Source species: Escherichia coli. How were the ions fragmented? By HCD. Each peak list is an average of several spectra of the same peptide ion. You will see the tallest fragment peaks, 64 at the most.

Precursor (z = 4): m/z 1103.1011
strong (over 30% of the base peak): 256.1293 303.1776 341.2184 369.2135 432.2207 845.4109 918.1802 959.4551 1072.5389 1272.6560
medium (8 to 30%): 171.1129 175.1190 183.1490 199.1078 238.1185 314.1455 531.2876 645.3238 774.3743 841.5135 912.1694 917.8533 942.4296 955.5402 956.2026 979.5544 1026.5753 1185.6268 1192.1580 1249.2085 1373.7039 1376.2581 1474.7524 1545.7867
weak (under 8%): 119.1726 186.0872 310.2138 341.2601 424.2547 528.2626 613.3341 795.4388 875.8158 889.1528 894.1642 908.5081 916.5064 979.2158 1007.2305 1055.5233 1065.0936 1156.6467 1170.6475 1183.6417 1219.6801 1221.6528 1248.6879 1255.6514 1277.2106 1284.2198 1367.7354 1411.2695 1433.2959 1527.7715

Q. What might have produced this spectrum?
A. PTGLPFNSVIALELHGGKPLSPLVNAGAIATTSLINAENVEQR
Assignment confidence: almost certain
Other contenders: -

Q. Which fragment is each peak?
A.
| m/z | ion |
|---|---|
| 171.1129 | a2 |
| 175.1190 | y1 |
| 186.0872 | int. NA |
| 199.1078 | b2 |
| 238.1185 | b3-H2O |
| 256.1293 | b3 |
| 303.1776 | y2 |
| 310.2138 | int. PLV |
| 314.1455 | int. NAGA |
| 341.2184 | a4 |
| 369.2135 | b4 |
| 424.2547 | int. PLVN |
| 432.2207 | y3 |
| 528.2626 | y9-NH3²⁺ |
| 531.2876 | y4 |
| 613.3341 | b6 |
| 774.3743 | y6 |
| 795.4388 | b15²⁺ |
| 845.4109 | y7 |
| 894.1642 | b27³⁺ |
| 916.5064 | b18²⁺ |
| 917.8533 | b28³⁺ |
| 918.1802 | b28³⁺ iso1 |
| 942.4296 | y8-NH3 |
| 955.5402 | b29³⁺ |
| 959.4551 | y8 |
| 979.2158 | b30³⁺ |
| 979.5544 | b30³⁺ iso1 |
| 1065.0936 | b21²⁺ |
| 1072.5389 | y9 |
| 1185.6268 | y10 |
| 1272.6560 | y11 |
| 1373.7039 | y12 |
| 1376.2581 | b28²⁺ |
| 1474.7524 | y13 |
| 1527.7715 | y14-H2O |
| 1545.7867 | y14 |